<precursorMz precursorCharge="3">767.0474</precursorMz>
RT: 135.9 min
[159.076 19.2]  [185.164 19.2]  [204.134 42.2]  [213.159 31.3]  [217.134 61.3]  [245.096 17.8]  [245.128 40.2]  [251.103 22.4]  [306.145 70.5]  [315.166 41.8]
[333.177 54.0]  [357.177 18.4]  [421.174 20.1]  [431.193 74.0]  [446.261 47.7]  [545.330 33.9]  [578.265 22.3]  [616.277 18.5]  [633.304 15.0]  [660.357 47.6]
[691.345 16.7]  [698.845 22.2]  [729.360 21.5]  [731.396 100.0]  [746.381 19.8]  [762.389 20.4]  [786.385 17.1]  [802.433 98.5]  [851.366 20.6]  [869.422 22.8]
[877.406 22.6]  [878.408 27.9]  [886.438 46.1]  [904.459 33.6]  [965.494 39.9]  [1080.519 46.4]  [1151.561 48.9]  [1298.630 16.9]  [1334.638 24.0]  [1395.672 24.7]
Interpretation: TGFVGGNLGTPFADYAADVIEGK
Probability: 70%
Next best: TGFVGGNLGTPFADYAADVLEGK, probability 25%
Measured neutral mass: 2298.120 Da
Matched peaks (top candidate): 204.134 is y2 +GK, 333.177 is y3 +E, 446.261 is y4 +I, 545.330 is y5 +V, 660.357 is y6 +D, 731.396 is y7 +A, 802.433 is y8 +A, 965.494 is y9 +Y, 1080.519 is y10 +D, 1151.561 is y11 +A, 1298.630 is y12 +F, 1395.672 is y13 +P, 159.076 is b2 +TG, 306.145 is b3 +F, 633.304 is b7, 746.381 is b8 +L, 904.459 is b10 +GT, 1334.638 is b14, 315.166 is y3-H2O, 616.277 is b7-NH3, 729.360 is b8-NH3, 786.385 is b9-NH3, 886.438 is b10-H2O, 185.164 is int. VI-CO, 213.159 is int. VI, 217.134 is int. PF-CO, 245.128 is int. PF, 357.177 is int. AADV, 421.174 is int. ADYA, 431.193 is int. PFAD

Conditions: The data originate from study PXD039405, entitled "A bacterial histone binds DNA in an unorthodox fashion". Sample conditions: organism: Bdellovibrio bacteriovorus; material: cells; extract: whole cell extract; method: Q Exactive, HCD, 120 min gradient. The digesting enzyme was trypsin. Fragmentation technique: HCD.